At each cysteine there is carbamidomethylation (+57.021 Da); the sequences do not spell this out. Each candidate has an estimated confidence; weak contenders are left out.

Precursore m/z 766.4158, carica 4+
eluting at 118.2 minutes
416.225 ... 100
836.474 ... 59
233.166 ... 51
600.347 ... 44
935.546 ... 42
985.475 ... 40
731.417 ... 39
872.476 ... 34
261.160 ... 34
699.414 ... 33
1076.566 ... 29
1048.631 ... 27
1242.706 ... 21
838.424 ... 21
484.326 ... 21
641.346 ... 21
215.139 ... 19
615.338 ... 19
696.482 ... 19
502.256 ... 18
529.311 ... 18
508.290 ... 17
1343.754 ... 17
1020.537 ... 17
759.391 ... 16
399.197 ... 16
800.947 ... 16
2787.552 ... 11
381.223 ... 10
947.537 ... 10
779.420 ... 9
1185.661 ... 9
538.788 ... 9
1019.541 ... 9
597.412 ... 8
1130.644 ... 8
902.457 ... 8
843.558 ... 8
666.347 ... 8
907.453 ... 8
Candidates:
1. LNHHLSGLFGVSSLAWTGHLVHVAIPGSR, almost certain, 99%
Formula: C140H216N42O36
Theoretical neutral mass: 3061.6362 Da
Intensity explained: 68%
Cleavages seen: 16 of 28
Protein match: Photosystem I P700 chlorophyll a apoprotein A2 (psaB, Q2PMU2)
Location: 175-203
Organism: Glycine max
Precursor neutral mass: 3061.634 Da
Peak annotations: 233.166 is int(LF-CO) | 261.160 is int(LF) | 399.197 is y4-NH3 | 416.225 is y4 | 502.256 is b4 | 529.311 is y5 | 538.788 is b10++ | 600.347 is y6 | 615.338 is b5 | 666.347 is b13-H2O++ | 699.414 is y7 | 759.391 is b7 | 800.947 is y15++ | 836.474 is y8 | 872.476 is b8 | 902.457 is b17-NH3++ | 935.546 is y9 | 1019.541 is b9 | 1048.631 is y10 | 1076.566 is b10 | 1242.706 is y12 | 1343.754 is y13

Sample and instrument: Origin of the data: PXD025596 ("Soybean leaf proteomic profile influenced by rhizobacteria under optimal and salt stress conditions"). Source organism: Glycine max. The sample: material: leaf; setting: growth chamber, vermiculite; time: 28 days after planting. The digest was prepared with trypsin. Acquisition instrument: Q Exactive HF.